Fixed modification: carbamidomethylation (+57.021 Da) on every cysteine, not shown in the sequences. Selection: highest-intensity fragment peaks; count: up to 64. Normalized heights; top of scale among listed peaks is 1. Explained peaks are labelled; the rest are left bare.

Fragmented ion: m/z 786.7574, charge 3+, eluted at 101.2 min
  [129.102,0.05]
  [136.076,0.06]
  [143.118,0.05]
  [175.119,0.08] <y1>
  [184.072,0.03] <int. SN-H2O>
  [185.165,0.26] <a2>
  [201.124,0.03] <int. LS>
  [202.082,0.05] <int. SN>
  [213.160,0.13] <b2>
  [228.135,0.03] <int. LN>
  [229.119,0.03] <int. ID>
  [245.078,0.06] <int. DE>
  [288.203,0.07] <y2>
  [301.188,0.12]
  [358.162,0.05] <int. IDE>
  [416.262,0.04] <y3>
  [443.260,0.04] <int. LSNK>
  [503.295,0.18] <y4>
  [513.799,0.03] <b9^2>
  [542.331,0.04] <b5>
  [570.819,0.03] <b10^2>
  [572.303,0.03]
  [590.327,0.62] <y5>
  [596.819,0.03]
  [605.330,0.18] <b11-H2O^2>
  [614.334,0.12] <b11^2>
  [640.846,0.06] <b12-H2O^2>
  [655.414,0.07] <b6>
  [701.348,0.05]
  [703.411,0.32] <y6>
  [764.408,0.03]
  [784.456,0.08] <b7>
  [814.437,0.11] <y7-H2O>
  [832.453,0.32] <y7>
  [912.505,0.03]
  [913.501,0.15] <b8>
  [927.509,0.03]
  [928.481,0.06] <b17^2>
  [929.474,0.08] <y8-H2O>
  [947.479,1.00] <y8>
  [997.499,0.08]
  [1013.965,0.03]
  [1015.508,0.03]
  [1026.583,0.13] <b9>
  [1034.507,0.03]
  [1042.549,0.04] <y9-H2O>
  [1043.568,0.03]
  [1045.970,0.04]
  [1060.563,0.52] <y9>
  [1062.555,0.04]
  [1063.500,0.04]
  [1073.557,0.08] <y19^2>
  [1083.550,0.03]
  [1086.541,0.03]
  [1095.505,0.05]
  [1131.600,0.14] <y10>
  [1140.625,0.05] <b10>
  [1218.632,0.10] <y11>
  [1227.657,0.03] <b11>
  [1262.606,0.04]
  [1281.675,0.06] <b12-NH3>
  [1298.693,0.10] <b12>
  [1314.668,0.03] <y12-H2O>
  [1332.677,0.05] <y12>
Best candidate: VLSNKIEQ(deam)LNSAIDEISSQLR
Confidence: 0.99
Could also be: none
Bonds covered: 17 of 20; Neutral mass: 2357.250 Da; Order not fixed by the main ion series: V1-L2, S3-K5

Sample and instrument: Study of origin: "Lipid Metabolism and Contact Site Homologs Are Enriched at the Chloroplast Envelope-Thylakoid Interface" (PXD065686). organism=Lathyrus oleraceus. The sample: material: chloroplast membrane fraction; extract: sucrose gradient membrane fraction, in-gel tryptic digest. Cleaved with trypsin. Analysis was carried out on Orbitrap Eclipse.